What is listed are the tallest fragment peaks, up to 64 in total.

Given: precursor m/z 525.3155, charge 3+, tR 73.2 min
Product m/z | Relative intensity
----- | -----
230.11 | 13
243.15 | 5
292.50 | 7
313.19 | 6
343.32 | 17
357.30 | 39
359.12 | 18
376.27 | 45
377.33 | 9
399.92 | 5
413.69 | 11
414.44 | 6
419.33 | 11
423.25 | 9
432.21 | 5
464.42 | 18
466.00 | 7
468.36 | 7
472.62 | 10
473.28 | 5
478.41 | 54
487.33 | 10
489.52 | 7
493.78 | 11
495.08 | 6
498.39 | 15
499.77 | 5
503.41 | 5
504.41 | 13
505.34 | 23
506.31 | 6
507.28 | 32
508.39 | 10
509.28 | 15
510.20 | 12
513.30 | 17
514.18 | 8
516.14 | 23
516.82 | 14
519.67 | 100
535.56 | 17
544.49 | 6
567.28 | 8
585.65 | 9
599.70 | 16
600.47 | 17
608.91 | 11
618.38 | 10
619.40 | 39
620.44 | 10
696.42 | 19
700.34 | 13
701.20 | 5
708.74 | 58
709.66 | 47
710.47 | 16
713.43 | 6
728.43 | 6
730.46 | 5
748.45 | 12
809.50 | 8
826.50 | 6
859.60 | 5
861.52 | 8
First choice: (+229.16)-RVVELENEK(+229.16) - firm
Mods: a TMT 6/10/11-plex tag on the N-terminus and a TMT 6/10/11-plex tag on K9
Monoisotopic mass: 1572.9241 Da
Backbone bonds with an ion: 6 of 8
Source protein: Golgin subfamily B member 1 (GOLGB1, Q14789)
Protein positions: 476-484
Species: Homo sapiens
Order taken from the database: R1-V2, V3-E4
Assigned peaks:
243.15: b2++
357.30: b4++
376.27: y1+
377.33: y1+ iso1
413.69: b5++
468.36: b2-NH3+
478.41: b6++
505.34: y2+
506.31: y2+ iso1
519.67: p-H2O+++
535.56: b7++
599.70: b8++
619.40: y3+
620.44: y3+ iso1
713.43: b4+
730.46: y4-H2O+
748.45: y4+
826.50: b5+
861.52: y5+

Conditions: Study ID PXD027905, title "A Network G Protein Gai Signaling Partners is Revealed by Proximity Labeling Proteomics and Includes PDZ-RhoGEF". The biological source of the sample is Homo sapiens. Proteins were proteolysed with trypsin. Recorded with CID fragmentation (instrument: Orbitrap Fusion). Fragments were measured at unit resolution, so match them within 0.5 m/z.